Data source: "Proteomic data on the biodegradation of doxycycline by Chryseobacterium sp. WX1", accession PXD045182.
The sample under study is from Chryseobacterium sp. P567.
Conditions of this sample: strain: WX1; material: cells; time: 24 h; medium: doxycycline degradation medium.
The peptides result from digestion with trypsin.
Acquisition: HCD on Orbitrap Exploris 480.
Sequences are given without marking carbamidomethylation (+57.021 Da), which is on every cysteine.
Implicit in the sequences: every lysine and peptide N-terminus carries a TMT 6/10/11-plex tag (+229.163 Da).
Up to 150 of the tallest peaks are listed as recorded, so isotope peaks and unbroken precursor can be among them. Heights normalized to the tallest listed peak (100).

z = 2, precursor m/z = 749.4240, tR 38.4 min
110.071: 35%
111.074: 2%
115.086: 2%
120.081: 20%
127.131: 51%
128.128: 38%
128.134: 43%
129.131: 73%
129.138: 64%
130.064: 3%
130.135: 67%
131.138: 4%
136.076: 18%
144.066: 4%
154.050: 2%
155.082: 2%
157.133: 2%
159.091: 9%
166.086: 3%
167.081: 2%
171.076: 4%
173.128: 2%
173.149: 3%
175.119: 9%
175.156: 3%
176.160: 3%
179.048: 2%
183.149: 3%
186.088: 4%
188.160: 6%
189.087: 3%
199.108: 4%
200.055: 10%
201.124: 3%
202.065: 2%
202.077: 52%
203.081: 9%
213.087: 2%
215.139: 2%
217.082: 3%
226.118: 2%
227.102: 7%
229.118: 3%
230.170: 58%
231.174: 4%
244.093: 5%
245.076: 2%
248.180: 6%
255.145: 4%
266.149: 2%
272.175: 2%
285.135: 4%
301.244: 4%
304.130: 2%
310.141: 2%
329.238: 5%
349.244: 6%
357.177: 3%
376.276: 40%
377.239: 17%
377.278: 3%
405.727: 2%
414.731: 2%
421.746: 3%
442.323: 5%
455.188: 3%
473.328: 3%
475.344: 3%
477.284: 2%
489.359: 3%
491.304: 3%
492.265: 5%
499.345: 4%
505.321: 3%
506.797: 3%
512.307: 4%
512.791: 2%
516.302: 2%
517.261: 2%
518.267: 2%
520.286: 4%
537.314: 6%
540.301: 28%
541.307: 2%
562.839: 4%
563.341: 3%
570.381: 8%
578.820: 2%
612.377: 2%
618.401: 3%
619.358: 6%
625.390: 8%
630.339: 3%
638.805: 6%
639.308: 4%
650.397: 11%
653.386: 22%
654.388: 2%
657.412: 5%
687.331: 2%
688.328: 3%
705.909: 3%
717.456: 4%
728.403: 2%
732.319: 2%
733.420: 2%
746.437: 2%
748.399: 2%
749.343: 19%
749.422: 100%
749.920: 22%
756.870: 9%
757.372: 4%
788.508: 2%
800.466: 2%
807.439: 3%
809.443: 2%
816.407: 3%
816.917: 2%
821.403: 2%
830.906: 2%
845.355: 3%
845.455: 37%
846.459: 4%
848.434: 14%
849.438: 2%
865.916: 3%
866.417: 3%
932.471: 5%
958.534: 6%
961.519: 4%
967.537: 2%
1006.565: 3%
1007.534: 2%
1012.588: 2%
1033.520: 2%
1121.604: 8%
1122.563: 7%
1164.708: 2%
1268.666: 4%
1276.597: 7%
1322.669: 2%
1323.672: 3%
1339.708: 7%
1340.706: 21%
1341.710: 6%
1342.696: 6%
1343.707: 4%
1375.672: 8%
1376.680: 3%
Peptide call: FYLPEQDK
Certainty: high, 95%
Mods: only the fixed ones; Elemental formula: C65[13C]8H110N12[15N]2O19; Mass error: +3.6 ppm; Explained intensity: 58%; Backbone bonds with an ion: 6 of 7; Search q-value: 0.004; Observed mass: 1496.833 Da; Order not shown by the fragments: P4-E5
Marked peaks:
m/z 749.422: p^2
m/z 129.131: reporter
m/z 130.135: reporter
m/z 129.138: reporter
m/z 230.170: cleaved tag
m/z 127.131: reporter
m/z 128.134: reporter
m/z 376.276: y1
m/z 128.128: reporter
m/z 845.455: y5
m/z 540.301: b2
m/z 749.920: p^2+i
m/z 653.386: b3
m/z 120.081: immonium F
m/z 136.076: immonium Y
m/z 377.239: b1
m/z 625.390: a3
m/z 1121.604: y7
m/z 1122.563: b7
m/z 958.534: y6
m/z 619.358: y3
m/z 349.244: a1
m/z 846.459: y5+i
m/z 131.138: reporter
m/z 512.307: a2
m/z 231.174: cleaved tag+i
m/z 377.278: y1+i
m/z 491.304: y2
m/z 1007.534: b6
m/z 541.307: b2+i
m/z 654.388: b3+i